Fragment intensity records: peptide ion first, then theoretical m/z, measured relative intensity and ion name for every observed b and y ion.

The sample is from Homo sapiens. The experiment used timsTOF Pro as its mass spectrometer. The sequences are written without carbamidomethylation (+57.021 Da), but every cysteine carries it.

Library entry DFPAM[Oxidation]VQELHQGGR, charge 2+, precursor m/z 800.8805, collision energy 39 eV
263.103 41 b2
289.162 28 y3
360.155 28 b3
417.220 36 y4
431.193 42 b4
554.279 100 y5
578.228 16 b5
667.363 19 y6
677.296 24 b6
796.406 42 y7
805.355 14 b7
924.465 55 y8
934.398 22 b8
1023.533 65 y9
1047.482 22 b9
1170.568 25 y10
1184.541 28 b10
1241.606 16 y11
1338.658 30 y12

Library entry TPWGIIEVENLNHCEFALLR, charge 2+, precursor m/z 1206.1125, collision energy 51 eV
385.187 33 b3
401.287 100 y3
442.208 97 b4
555.293 14 b5
668.377 58 b6
748.435 48 y6
797.419 53 b7
896.488 41 b8
908.466 70 y7
1025.530 59 b9
1045.525 14 y8
1139.573 27 b10
1252.657 13 b11
1386.695 49 y11
1503.759 15 b13
1614.806 28 y13

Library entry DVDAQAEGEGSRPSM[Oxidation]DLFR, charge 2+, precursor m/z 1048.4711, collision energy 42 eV
435.271 100 y3
697.334 44 y5
784.366 89 y6
881.419 63 y7
972.391 44 b10

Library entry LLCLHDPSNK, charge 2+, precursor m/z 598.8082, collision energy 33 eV
387.206 54 b3
445.241 67 y4
560.267 100 y5
697.326 57 y6
752.376 69 b6
810.410 73 y7
936.461 14 b8
970.441 43 y8
1083.525 51 y9